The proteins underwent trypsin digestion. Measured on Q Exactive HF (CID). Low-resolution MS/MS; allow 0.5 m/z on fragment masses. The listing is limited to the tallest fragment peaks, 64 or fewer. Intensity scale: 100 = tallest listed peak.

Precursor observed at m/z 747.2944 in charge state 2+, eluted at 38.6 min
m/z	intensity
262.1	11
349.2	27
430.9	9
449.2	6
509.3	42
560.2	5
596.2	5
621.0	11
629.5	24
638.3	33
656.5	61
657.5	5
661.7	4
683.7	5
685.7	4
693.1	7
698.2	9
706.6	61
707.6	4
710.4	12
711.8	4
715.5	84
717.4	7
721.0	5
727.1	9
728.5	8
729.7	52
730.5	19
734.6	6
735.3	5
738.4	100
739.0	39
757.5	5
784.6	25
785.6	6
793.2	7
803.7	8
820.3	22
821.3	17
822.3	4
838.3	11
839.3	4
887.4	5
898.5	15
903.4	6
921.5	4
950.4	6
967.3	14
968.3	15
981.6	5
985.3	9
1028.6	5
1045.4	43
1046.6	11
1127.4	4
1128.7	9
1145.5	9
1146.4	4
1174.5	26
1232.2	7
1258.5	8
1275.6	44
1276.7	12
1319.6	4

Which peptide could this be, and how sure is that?
* AM[Oxidation]TEM[Oxidation]NGAFC[Carbamidomethyl]SSR (0.99)

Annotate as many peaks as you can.
y(2) 262.1; y(3) 349.2; b(4) 449.2; y(4) 509.3; b(5) 596.2; y(11)-H2O(2+) 629.5; y(11)(2+) 638.3; y(5) 656.5; y(5)+i 657.5; b(6) 710.4; y(12)(2+) 711.8; y(6) 727.1; prec-H2O(2+) 738.4; y(7) 784.6; y(7)+i 785.6; b(8)-H2O 820.3; b(8) 838.3; b(8)+i 839.3; y(8) 898.5; b(9)-H2O 967.3; b(9)-NH3 968.3; b(9) 985.3; y(9)-NH3 1028.6; y(9) 1045.4; b(10)-H2O 1127.4; b(10) 1145.5; b(10)+i 1146.4; y(10) 1174.5; y(11)-NH3 1258.5; y(11) 1275.6; y(11)+i 1276.7; b(12) 1319.6

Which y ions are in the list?
y2, y3, y4, y5, y6, y7, y8, y9, y10, y11 and y12.

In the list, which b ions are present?
b4, b5, b6, b8, b9, b10 and b12.

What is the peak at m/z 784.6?
m/z 784.6: y(7), the last 7 residues (GAFCSSR), charge 1+.